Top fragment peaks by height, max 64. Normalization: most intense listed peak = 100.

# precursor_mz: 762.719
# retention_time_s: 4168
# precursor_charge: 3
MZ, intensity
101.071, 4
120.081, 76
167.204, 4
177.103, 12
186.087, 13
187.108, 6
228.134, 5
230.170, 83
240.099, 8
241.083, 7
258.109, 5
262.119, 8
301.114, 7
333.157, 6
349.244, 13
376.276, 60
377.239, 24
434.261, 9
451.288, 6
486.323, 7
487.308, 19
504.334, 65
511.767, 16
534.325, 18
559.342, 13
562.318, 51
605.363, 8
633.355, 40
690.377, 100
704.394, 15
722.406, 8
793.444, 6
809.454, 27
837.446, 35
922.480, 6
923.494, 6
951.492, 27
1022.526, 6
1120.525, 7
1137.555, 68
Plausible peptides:
- [TMT6plex]-FGQAGFNADVQEAW[Dioxidation]QK[TMT6plex], 90%
Mods: a TMT 6/10/11-plex tag on the N-terminus, dioxidation on W14 and a TMT 6/10/11-plex tag on K16
Calculated monoisotopic mass: 2285.1482 Da
Explained intensity: 93%
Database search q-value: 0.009
Taxon: Danio rerio
Measured neutral mass: 2285.135 Da
Residues the ladder does not order: V10-Q11
Matched peaks:
690.377  b(5)
230.170  cleaved tag
120.081  imm F
1137.555  b(9)
504.334  y(2)
376.276  y(1)
562.318  b(3)
633.355  b(4)
837.446  b(6)
809.454  a(6)
951.492  b(7)
377.239  b(1)
487.308  y(2)-NH3
534.325  a(3)
704.394  y(3)-H2O
349.244  a(1)
186.087  internal GQ
434.261  b(2)
262.119  internal FN
605.363  a(4)
722.406  y(3)
240.099  internal QE-H2O
1120.525  b(9)-NH3
301.114  internal NAD
486.323  y(2)-H2O
793.444  y(4)
923.494  a(7)
922.480  y(5)
333.157  internal FNA
1022.526  b(8)
228.134  internal VQ
258.109  internal QE
101.071  imm Q

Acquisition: In terms of species, the sample is from Danio rerio. Experimental condition: material: liver; time: 21 days exposure. The proteins were cleaved with trypsin. Acquisition instrument: Q Exactive.